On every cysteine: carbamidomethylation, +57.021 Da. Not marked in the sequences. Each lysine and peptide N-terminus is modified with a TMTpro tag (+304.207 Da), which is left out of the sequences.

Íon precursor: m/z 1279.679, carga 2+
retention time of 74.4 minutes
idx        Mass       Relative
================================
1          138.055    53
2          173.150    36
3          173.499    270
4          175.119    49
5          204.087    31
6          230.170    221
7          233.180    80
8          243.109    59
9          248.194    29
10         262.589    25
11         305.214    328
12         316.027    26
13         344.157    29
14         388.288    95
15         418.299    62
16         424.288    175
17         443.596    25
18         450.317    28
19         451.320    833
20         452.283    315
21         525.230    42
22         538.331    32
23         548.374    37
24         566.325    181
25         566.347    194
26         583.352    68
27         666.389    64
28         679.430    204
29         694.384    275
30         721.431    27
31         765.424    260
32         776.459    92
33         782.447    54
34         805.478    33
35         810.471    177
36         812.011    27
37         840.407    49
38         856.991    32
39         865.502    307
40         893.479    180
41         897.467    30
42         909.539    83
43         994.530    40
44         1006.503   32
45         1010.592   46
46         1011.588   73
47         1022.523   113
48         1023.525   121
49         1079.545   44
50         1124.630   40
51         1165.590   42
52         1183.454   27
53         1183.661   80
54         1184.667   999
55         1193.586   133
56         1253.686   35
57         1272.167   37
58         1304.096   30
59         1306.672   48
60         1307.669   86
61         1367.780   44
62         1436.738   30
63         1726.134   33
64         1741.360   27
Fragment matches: y1 451.320, whole tag 305.214, b1 452.283, b3 694.384, b4 765.424, y3 679.430, y2 566.347, b2 566.325, b5 893.479, y4 810.471, a1 424.288, b8 1193.586, b6 isotope 1023.525, b6 1022.523, y5 909.539, a3 666.389, int. NQ 243.109, b9 1306.672, y6 1010.592, b7 1079.545, a8 1165.590, y7 1124.630, a6 994.530, a2 538.331, y13++ 897.467, int. QNT 344.157
Best candidate: FNQAQEGNIQNTVMLDK
Reliability: near certain, 99%
Modified residues: only the fixed ones
Chemical formula: C98[13C]14H182N26[15N]4O35S
Calculated mass: 2557.3456 Da
Intensity explained: 55%
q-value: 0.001
Observed mass: 2557.343 Da

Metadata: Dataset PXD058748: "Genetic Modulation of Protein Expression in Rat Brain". The analysed material came from Rattus norvegicus. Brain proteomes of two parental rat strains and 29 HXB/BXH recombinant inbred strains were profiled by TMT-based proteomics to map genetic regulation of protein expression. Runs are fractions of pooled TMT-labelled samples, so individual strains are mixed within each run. Experimental condition: material: whole brain. Proteins were subjected to digestion with trypsin. Acquisition: HCD on Orbitrap Fusion.